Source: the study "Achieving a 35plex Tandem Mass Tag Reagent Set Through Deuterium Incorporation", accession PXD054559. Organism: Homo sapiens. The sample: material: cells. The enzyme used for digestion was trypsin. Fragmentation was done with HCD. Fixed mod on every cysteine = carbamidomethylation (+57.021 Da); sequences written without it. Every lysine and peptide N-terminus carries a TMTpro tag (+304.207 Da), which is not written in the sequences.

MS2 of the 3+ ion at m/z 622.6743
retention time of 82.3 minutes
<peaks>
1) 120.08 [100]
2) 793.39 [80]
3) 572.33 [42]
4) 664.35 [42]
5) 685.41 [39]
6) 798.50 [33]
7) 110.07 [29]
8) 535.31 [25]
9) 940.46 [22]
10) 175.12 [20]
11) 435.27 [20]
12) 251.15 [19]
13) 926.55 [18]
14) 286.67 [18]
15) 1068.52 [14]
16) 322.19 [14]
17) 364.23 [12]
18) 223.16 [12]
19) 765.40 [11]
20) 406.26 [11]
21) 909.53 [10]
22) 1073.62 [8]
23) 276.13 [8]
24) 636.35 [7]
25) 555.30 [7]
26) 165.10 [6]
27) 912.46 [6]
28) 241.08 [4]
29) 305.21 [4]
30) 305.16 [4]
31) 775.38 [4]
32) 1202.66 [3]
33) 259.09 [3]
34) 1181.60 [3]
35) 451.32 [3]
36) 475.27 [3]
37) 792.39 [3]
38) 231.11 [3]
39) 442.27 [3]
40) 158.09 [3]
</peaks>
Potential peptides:
* TEEEFQLLHIFR | very strong, 99%
Modifications: only the fixed ones
Theoretical neutral mass: 1865.0008 Da
Error: +0.2 ppm
Share of listed intensity explained: 97%
Bond coverage: 11 of 11
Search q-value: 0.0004
Protein match: NLR family member X1 (NLRX1, Q86UT6)
Observed mass: 1865.001 Da
Stretches of unproven order: none
Fragment assignments: 110.07 H immonium, 120.08 F immonium, 158.09 y1-NH3, 175.12 y1, 223.16 internal-LH-CO, 241.08 internal-EE-H2O, 251.15 internal-LH, 259.09 internal-EE, 276.13 internal-FQ, 286.67 y4^2, 305.16 y2-NH3, 305.21 cleaved tag, 322.19 y2, 364.23 internal-LLH, 406.26 b1, 435.27 y3, 535.31 b2, 555.30 y4-NH3, 572.33 y4, 636.35 a3, 664.35 b3, 685.41 y5, 765.40 a4, 775.38 b4-H2O, 793.39 b4, 798.50 y6, 909.53 y7-NH3, 912.46 a5, 926.55 y7, 940.46 b5, 1068.52 b6, 1073.62 y8, 1181.60 b7, 1202.66 y9